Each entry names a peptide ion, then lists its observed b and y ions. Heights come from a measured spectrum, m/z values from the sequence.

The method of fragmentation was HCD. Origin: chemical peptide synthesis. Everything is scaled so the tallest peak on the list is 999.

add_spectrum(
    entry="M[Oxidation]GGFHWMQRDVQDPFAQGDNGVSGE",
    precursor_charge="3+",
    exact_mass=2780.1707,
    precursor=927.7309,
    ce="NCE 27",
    peaks={
    148.060: (335, "y1"),
    205.082: (271, "y2"),
    292.114: (644, "y3"),
    391.182: (55, "y4"),
    562.247: (42, "y6"),
    631.763: (57, "b10^2"),
    681.298: (160, "b11^2"),
    734.295: (84, "y8"),
    745.327: (371, "b12^2"),
    802.840: (999, "b13^2"),
    862.354: (235, "y9"),
    924.901: (701, "b15^2"),
    933.391: (85, "y10"),
    960.419: (575, "b16^2"),
    1024.449: (763, "b17^2"),
    1025.450: (245, "y19^2"),
    1052.959: (66, "b18^2"),
    1110.473: (254, "b19^2"),
    1167.494: (208, "b20^2"),
    1177.512: (82, "y12"),
    1196.005: (543, "b21^2"),
    1245.539: (584, "b22^2")
}
)

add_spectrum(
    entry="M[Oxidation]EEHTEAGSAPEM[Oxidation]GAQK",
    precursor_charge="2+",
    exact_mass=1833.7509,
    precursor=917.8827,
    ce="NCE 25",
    peaks={
    406.128: (377, "b3"),
    543.187: (416, "b4"),
    550.265: (364, "y5"),
    644.234: (446, "b5"),
    715.322: (850, "y14^2"),
    773.277: (356, "b6"),
    776.361: (999, "y7"),
    779.844: (392, "y15^2"),
    844.314: (624, "b7"),
    991.451: (430, "y10"),
    1059.405: (919, "b10"),
    1062.488: (586, "y11"),
    1191.531: (478, "y12"),
    1292.579: (541, "y13"),
    1560.594: (384, "b15")
}
)

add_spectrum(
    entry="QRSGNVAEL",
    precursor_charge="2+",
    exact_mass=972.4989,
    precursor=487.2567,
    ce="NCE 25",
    peaks={
    132.102: (466, "y1"),
    261.145: (176, "y2"),
    321.670: (358, "b6^2"),
    332.182: (40, "y3"),
    357.188: (297, "b7^2"),
    421.709: (562, "b8^2"),
    543.263: (126, "b5"),
    642.332: (449, "b6"),
    713.369: (999, "b7"),
    842.411: (837, "b8")
}
)

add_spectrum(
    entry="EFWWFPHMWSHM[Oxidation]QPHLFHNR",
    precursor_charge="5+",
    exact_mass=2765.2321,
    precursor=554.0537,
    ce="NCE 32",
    peaks={
    175.119: (343, "y1"),
    213.614: (77, "y3^2"),
    277.118: (97, "b2"),
    287.148: (52, "y4^2"),
    289.162: (79, "y2"),
    343.690: (222, "y5^2"),
    412.220: (104, "y6^2"),
    426.221: (486, "y3"),
    460.746: (291, "y7^2"),
    573.289: (790, "y4"),
    579.601: (216, "y13^3"),
    598.293: (187, "y9^2"),
    625.288: (978, "y14^3"),
    657.639: (999, "y15^3"),
    686.373: (418, "y5"),
    706.661: (86, "y16^3"),
    710.339: (317, "y11^2"),
    803.378: (500, "y12^2"),
    868.898: (310, "y13^2"),
    920.485: (415, "y7"),
    1048.544: (170, "y8")
}
)

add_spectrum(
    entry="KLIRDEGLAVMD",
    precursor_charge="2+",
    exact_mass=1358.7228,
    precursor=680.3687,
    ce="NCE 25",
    peaks={
    134.045: (16, "y1"),
    242.186: (24, "b2"),
    265.085: (346, "y2"),
    364.154: (68, "y3"),
    435.191: (25, "y4"),
    463.277: (45, "b8^2"),
    498.795: (417, "b9^2"),
    548.330: (999, "b10^2"),
    613.850: (694, "b11^2"),
    626.398: (18, "b5"),
    755.441: (31, "b6"),
    812.462: (29, "b7"),
    925.547: (92, "b8"),
    996.584: (248, "b9"),
    1095.652: (400, "b10")
}
)

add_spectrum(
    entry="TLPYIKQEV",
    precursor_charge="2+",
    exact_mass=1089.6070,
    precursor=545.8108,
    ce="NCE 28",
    peaks={
    118.086: (19, "y1"),
    215.139: (124, "b2"),
    247.129: (7, "y2"),
    312.192: (3, "b3"),
    375.187: (17, "y3"),
    390.219: (4, "y6^2"),
    438.745: (999, "y7^2"),
    495.287: (9, "y8^2"),
    503.282: (82, "y4"),
    588.339: (3, "b5"),
    616.366: (126, "y5"),
    779.430: (95, "y6"),
    844.493: (4, "b7"),
    876.483: (367, "y7"),
    973.535: (7, "b8")
}
)

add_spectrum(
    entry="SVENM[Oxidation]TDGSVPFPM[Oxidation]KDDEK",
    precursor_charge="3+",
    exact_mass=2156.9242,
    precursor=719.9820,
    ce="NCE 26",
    peaks={
    147.113: (34, "y1"),
    187.108: (509, "b2"),
    276.155: (178, "y2"),
    316.150: (146, "b3"),
    391.182: (27, "y3"),
    430.193: (49, "b4"),
    439.700: (161, "y7^2"),
    506.209: (14, "y4"),
    513.234: (30, "y8^2"),
    561.760: (446, "y9^2"),
    577.229: (83, "b5"),
    611.295: (41, "y10^2"),
    654.811: (30, "y11^2"),
    683.321: (260, "y12^2"),
    740.835: (253, "y13^2"),
    781.340: (14, "y6"),
    791.359: (521, "y14^2"),
    793.303: (14, "b7"),
    850.325: (35, "b8"),
    864.876: (229, "y15^2"),
    878.392: (208, "y7"),
    884.382: (14, "b16^2"),
    921.898: (570, "y16^2"),
    937.357: (35, "b9"),
    941.895: (15, "b17^2"),
    986.419: (999, "y17^2"),
    1025.461: (28, "y8"),
    1036.425: (30, "b10"),
    1122.514: (234, "y9"),
    1280.546: (10, "b12"),
    1365.635: (14, "y12")
}
)

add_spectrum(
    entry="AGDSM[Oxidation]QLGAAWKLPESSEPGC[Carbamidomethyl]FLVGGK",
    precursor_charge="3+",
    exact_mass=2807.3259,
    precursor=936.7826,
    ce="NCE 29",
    peaks={
    129.066: (55, "b2"),
    147.113: (80, "y1"),
    204.134: (70, "y2"),
    261.156: (334, "y3"),
    331.125: (83, "b4"),
    360.224: (117, "y4"),
    467.744: (190, "y9^2"),
    473.308: (77, "y5"),
    478.160: (113, "b5"),
    606.219: (100, "b6"),
    620.377: (81, "y6"),
    673.332: (100, "b13^2"),
    719.303: (251, "b7"),
    732.345: (339, "y14^2"),
    780.407: (81, "y7"),
    788.887: (81, "y15^2"),
    837.429: (92, "y8"),
    847.361: (78, "b9"),
    852.935: (156, "y16^2"),
    918.399: (158, "b10"),
    934.482: (999, "y9"),
    945.975: (97, "y17^2"),
    981.493: (109, "y18^2"),
    1045.522: (285, "y20^2"),
    1063.524: (149, "y10"),
    1104.478: (173, "b11"),
    1237.588: (168, "y12"),
    1239.611: (111, "y23^2"),
    1345.657: (147, "b13"),
    1463.683: (665, "y14"),
    1576.768: (111, "y15")
}
)

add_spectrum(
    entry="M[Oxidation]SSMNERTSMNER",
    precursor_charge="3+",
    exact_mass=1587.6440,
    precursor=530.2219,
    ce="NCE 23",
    peaks={
    175.119: (52, "y1"),
    235.075: (220, "b2"),
    418.204: (61, "y3"),
    447.217: (95, "y7^2"),
    511.738: (135, "y8^2"),
    549.245: (73, "y4"),
    568.759: (320, "y9^2"),
    634.280: (272, "y10^2"),
    636.277: (45, "y5"),
    677.796: (999, "y11^2"),
    721.312: (542, "y12^2"),
    737.325: (47, "y6")
}
)

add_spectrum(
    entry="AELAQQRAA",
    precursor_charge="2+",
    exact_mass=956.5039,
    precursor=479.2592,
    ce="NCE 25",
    peaks={
    161.092: (63, "y2"),
    201.087: (808, "b2"),
    287.159: (87, "y5^2"),
    314.171: (394, "b3"),
    317.193: (122, "y3"),
    322.677: (49, "y6^2"),
    379.219: (448, "y7^2"),
    385.208: (147, "b4"),
    399.217: (69, "b7^2"),
    434.735: (82, "b8^2"),
    443.741: (67, "y8^2"),
    445.252: (352, "y4"),
    513.267: (35, "b5"),
    573.310: (636, "y5"),
    641.325: (22, "b6"),
    644.347: (999, "y6"),
    757.432: (747, "y7"),
    797.426: (76, "b7"),
    868.464: (14, "b8"),
    886.474: (19, "y8")
}
)